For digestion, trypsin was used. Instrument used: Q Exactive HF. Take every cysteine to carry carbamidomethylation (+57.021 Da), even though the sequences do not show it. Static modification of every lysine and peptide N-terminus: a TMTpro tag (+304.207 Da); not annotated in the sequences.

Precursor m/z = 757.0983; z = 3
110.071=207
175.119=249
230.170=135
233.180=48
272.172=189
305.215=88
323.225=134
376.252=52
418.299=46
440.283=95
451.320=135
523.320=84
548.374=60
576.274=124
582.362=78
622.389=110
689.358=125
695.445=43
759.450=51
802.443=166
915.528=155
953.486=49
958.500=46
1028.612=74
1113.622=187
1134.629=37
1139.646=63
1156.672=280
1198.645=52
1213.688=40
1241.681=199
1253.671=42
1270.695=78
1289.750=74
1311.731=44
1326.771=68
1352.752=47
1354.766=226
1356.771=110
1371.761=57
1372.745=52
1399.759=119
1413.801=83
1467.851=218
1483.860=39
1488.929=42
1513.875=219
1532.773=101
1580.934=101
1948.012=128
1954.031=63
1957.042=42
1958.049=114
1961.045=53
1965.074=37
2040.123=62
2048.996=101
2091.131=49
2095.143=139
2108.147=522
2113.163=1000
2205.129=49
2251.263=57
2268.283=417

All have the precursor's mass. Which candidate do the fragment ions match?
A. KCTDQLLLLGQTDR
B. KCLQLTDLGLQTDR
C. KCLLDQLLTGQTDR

A = KCTDQLLLLGQTDR.

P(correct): 0.99
Annotated peaks:
175.119 → y1
305.215 → cleaved tag
576.274 → y5
689.358 → y6
802.443 → y7
915.528 → y8
1028.612 → y9
1113.622 → b4
1139.646 → y10-NH3
1156.672 → y10
1213.688 → a5
1241.681 → b5
1326.771 → a6
1354.766 → b6
1372.745 → y12
1467.851 → b7
1532.773 → y13
1580.934 → b8